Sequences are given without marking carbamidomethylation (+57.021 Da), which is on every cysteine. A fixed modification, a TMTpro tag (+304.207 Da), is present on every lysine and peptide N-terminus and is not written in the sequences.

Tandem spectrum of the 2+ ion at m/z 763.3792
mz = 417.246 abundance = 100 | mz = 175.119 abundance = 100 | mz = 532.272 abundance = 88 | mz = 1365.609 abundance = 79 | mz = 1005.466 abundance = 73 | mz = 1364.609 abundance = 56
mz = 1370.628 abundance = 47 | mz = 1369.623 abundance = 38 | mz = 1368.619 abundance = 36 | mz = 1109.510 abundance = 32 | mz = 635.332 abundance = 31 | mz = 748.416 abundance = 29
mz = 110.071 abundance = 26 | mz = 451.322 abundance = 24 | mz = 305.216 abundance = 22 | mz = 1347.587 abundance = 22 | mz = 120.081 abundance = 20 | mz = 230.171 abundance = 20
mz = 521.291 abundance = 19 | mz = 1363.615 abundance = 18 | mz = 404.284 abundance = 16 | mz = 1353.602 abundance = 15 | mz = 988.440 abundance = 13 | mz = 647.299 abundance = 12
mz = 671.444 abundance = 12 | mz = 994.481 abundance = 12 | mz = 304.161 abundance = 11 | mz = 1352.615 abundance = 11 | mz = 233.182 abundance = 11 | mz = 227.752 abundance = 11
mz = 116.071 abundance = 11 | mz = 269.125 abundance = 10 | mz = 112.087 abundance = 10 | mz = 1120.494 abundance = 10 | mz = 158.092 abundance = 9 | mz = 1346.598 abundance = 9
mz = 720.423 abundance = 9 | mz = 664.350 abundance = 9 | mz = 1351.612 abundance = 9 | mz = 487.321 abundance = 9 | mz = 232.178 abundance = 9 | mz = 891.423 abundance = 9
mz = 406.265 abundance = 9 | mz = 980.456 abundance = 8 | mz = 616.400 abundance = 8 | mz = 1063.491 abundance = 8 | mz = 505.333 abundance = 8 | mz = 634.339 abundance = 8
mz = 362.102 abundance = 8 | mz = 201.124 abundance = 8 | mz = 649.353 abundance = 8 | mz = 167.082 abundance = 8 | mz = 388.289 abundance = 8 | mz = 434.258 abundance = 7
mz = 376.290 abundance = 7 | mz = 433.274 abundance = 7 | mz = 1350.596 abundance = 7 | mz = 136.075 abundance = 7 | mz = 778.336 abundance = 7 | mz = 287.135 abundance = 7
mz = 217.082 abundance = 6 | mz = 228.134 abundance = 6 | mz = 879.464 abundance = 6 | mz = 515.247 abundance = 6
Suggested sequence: TDNLMDDIER
P(correct): 99%
Alternative assignments: none in contention
Elemental formula: C56[13C]7H105N15[15N]2O24S
Calculated mass: 1524.7415 Da
Precursor error: +1.6 ppm
Matched intensity: 50%
Source protein: T-complex protein 1 subunit theta (CCT8, P50990)
Protein positions: 381-390
Organism: Homo sapiens
Measured neutral mass: 1524.744 Da
Peptide ends: one end was not made by the enzyme
Residues whose order the peaks leave open: none
Assignments:
112.087  R-NH3 immonium
158.092  y1-NH3
175.119  y1
228.134  internal NL
287.135  y2-NH3
304.161  y2
305.216  whole tag
362.102  internal MDD
406.265  b1
417.246  y3
515.247  y4-NH3
521.291  b2
532.272  y4
635.332  b3
647.299  y5
720.423  a4
748.416  b4
778.336  y6
879.464  b5
891.423  y7
988.440  y8-NH3
994.481  b6
1005.466  y8
1109.510  b7
1120.494  y9

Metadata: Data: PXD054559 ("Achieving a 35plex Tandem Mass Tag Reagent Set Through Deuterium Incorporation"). Source species: Homo sapiens. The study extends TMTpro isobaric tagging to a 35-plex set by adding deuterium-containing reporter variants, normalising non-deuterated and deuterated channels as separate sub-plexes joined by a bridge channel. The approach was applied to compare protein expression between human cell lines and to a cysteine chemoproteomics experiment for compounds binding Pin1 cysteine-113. Sample details: material: cells. The digestion used trypsin. Dissociation method: HCD.